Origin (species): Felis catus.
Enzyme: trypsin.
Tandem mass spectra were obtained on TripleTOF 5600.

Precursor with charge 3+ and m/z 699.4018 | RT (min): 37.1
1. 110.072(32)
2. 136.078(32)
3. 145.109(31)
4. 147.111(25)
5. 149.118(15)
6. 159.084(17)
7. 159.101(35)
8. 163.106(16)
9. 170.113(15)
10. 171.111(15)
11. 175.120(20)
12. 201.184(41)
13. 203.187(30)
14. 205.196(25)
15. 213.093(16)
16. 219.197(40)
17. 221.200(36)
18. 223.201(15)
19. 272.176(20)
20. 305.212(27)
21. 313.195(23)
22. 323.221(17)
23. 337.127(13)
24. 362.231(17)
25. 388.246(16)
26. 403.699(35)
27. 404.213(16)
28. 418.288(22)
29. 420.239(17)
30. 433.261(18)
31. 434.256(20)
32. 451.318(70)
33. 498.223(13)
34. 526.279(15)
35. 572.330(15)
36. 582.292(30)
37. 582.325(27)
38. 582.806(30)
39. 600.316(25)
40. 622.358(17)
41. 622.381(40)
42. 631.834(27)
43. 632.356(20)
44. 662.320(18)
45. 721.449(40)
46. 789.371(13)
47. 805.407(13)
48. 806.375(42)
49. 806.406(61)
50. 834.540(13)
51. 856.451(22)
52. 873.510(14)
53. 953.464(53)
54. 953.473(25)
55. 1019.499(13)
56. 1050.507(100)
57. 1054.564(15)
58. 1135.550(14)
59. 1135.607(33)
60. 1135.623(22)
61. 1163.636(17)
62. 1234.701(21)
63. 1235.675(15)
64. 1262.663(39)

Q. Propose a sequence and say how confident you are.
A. [iTRAQ8plex]-DRDDFPIVLVGNK[iTRAQ8plex] (firm)

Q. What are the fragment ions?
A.
451.318	y1
622.381	y3
721.449	y4
834.540	y5
420.239	b1
806.406	b4
403.699	b4^2+
953.464	b5
1050.507	b6
582.292	b7^2+
1262.663	b8
631.834	b8^2+
789.371	b4-17
305.212	whole tag